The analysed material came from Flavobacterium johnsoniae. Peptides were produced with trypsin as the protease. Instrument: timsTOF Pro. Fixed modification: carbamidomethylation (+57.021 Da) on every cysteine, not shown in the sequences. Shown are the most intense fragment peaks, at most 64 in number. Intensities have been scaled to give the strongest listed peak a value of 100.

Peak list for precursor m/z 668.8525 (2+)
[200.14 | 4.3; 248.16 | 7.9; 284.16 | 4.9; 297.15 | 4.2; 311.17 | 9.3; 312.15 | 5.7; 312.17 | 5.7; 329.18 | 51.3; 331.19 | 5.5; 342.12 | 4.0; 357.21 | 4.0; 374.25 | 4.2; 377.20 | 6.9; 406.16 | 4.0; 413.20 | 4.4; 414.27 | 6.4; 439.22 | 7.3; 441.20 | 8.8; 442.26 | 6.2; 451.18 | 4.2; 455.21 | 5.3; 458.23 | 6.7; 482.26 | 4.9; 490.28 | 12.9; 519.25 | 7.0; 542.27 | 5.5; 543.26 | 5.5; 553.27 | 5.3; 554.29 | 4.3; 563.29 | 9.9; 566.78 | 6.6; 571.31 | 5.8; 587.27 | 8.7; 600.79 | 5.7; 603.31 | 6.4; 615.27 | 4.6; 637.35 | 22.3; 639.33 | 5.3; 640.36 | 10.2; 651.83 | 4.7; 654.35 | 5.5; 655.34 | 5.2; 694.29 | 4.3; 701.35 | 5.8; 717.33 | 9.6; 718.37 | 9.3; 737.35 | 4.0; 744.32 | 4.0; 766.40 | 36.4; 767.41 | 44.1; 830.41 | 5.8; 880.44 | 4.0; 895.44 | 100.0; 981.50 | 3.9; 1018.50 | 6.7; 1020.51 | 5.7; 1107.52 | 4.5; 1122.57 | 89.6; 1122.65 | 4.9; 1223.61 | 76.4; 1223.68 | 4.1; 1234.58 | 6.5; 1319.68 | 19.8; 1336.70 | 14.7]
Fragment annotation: y2 +TK 248.16, y3 +E 377.20, y4 +L 490.28, y5 +F 637.35, y6 +E 766.40, y7 +E 895.44, y9 +NL 1122.57, y10 +T 1223.61, b3 +ITN 329.18, b4 +L 442.26, b5 +E 571.31, y7-H2O++ 439.22, y9-NH3++ 553.27, y10-H2O++ 603.31, b3-H2O 311.17, b3-NH3 312.15, b5-NH3 554.29, b7-NH3 830.41, precursor 1336.70, EEF internal 406.16
Interpretation: ITNLEEFLETK
Confidence: almost certain
Mods: none
Elemental formula: C60H97N13O21
Error: -1.3 ppm
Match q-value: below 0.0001
Protein: 2-succinyl-5-enolpyruvyl-6-hydroxy-3-cyclohexene-1-carboxylate synthase (menD, A5FG67)
Residues: 183-193
Species: Flavobacterium johnsoniae
Neutral mass: 1335.690 Da
Order not fixed by the main ion series: T10-K11